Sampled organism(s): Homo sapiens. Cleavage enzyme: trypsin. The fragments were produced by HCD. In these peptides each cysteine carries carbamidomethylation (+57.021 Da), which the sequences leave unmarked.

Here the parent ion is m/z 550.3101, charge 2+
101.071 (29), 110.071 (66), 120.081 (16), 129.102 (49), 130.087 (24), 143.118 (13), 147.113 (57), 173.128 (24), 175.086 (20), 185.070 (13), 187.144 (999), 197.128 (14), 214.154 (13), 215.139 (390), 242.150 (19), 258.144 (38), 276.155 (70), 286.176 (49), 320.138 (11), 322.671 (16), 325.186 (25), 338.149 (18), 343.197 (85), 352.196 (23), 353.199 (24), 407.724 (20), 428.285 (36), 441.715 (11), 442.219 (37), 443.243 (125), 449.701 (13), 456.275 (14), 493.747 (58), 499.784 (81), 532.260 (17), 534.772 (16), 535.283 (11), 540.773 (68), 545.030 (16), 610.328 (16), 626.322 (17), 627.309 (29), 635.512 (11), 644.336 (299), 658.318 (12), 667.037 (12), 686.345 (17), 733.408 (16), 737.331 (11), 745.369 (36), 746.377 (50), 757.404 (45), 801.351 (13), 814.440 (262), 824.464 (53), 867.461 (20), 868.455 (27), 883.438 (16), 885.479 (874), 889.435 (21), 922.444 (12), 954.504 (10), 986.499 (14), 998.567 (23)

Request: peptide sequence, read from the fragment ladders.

A neutral mass of 1098.606 Da follows from the precursor at m/z 550.3101 with charge 2+.

The y ions, taken from the C-terminus, build up from water plus a proton (19.018):
y1 147.113: +128.095 = K
y2 276.155: +129.042 = E
y? 644.336: +368.181 = an unread stretch
y? 814.440: +170.104 = a gap that may be A + V, or G + L/I (this step gives no order)
y? 885.479: +71.039 = A
y? 998.567: +113.088 = L/I
Gap between the last y ion and the whole peptide (MH+): 101.05 = T

b fragments, read from the N-terminus, starting with one proton (1.007):
b2 215.139: +214.132 = a gap that may be L/I + T (this step gives no order)
b3 286.176: +71.037 = A
b4 343.197: +57.021 = G
b? 824.464: +481.267 = an unread stretch
The gap from the last b ion to the whole peptide (MH+, less water) is 257.14, which corresponds to a gap that may be E + K, or R + T (this step gives no order)

From b 343.197, y 644.336 and the neutral mass: 113.09 = L/I

So far the sequence reads TLAGL(368.181 Da)EK, with masses in place of the unread parts. L is written for L/I.

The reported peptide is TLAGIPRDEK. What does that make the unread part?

- PRD: calculated 368.181, observed 368.181
Its calculated mass is 1098.603 Da, and the precursor gives 1098.606.

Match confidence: 99%
Annotated peaks: y(1)-H2O (129.102), y(1)-NH3 (130.087), y(1) (147.113), a(2) (187.144), b(2)-H2O (197.128), b(2) (215.139), internal-LAG (242.150), y(2)-H2O (258.144), y(2) (276.155), b(3) (286.176), y(5)²⁺ (322.671), b(4)-H2O (325.186), b(4) (343.197), y(7)²⁺ (407.724), y(8)²⁺ (443.243), y(9)²⁺ (499.784), y(5)-H2O (626.322), y(5)-NH3 (627.309), y(5) (644.336), y(7) (814.440), b(8) (824.464), y(8)-H2O (867.461), y(8)-NH3 (868.455), y(8) (885.479), y(9) (998.567)